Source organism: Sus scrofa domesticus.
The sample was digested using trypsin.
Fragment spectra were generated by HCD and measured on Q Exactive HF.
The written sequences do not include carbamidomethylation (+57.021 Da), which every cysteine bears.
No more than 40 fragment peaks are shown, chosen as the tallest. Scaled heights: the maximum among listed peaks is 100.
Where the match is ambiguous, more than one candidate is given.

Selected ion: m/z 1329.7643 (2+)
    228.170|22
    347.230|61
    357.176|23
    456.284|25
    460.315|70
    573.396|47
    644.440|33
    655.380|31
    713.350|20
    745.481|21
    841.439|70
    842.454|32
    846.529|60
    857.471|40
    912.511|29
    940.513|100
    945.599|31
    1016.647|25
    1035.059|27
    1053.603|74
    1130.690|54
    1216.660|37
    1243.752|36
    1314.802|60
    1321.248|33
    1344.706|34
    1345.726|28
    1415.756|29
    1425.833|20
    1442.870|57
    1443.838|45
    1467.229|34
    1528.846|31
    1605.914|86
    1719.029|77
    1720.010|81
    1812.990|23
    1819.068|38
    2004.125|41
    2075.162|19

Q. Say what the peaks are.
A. {"b2": 228.170, "y3": 347.230, "internal LDQ": 357.176, "b4": 456.284, "y4": 460.315, "y5": 573.396, "y6": 644.440, "b6": 655.380, "y7": 745.481, "b8": 841.439, "y8": 846.529, "b16++": 857.471, "a9": 912.511, "b9": 940.513, "y9": 945.599, "y10": 1016.647, "b20-NH3++": 1035.059, "b10": 1053.603, "y11": 1130.690, "b11": 1216.660, "y12": 1243.752, "y13": 1314.802, "prec-NH3++": 1321.248, "b12": 1344.706, "b13": 1415.756, "y14-NH3": 1425.833, "y14": 1442.870, "b14": 1528.846, "y15": 1605.914, "y16": 1719.029, "b17": 1812.990, "y19": 2004.125, "y20": 2075.162}

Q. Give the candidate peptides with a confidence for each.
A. VKLDQAGEVLYQALNAVTTAILTVK
Conf.: 99%
Alternatives: -

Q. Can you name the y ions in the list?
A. y3, y4, y5, y6, y7, y8, y9, y10, y11, y12, y13, y14, y15, y16, y19 and y20.